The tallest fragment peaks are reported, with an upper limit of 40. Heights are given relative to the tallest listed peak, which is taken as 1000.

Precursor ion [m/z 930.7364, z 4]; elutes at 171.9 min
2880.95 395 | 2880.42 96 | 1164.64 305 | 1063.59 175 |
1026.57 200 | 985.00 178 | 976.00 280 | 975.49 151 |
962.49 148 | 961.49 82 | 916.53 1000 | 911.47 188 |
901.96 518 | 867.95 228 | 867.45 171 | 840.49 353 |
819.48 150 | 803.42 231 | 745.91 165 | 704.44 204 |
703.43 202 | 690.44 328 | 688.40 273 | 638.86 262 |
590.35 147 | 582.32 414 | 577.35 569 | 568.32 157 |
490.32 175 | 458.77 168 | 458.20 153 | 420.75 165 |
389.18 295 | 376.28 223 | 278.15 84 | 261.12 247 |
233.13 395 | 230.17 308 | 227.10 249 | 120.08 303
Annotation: 376.28 is y1; 490.32 is y2; 577.35 is y3; 690.44 is y4; 819.48 is y5; 916.53 is y6; 458.77 is y6(2+); 1063.59 is y7; 1164.64 is y8; 2880.42 is y22; 590.35 is b3; 703.43 is b4; 840.49 is b5; 420.75 is b5(2+); 1026.57 is b6; 582.32 is b7(2+); 638.86 is b8(2+); 688.40 is b9(2+); 745.91 is b10(2+); 803.42 is b11(2+); 867.45 is b12(2+); 985.00 is y15-18(2+); 901.96 is b13-18(2+); 975.49 is b14-18(2+); 976.00 is b14-17(2+); 227.10 is int PE; 233.13 is int PY-28; 261.12 is int PY; 389.18 is int PYQ; 120.08 is F immonium; 230.17 is whole tag; 867.95 is b12(2+) 13C
Proposed sequence: [TMT6plex]-FNVLHWHIVDDQSFPYQSITFPELSNK[TMT6plex] [very high, 99%]
PTMs: a TMT 6/10/11-plex tag on the N-terminus and a TMT 6/10/11-plex tag on K27
Theoretical neutral mass: 3718.9190 Da
Error: -0.7 ppm
Share of listed intensity explained: 86%
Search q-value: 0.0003
Species: Homo sapiens
Observed mass: 3718.916 Da

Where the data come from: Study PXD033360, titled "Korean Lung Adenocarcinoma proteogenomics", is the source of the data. Taxon: Homo sapiens. Conditions of this sample: material: lung tissue; clinical group: never-smoker lung adenocarcinoma without EGFR or ALK alteration; extract: tryptic peptides, high-pH reversed-phase fraction, global proteome; fraction: 18. Peptides were produced with trypsin as the protease. For these measurements the instrument was Q Exactive and fragmentation was done by HCD.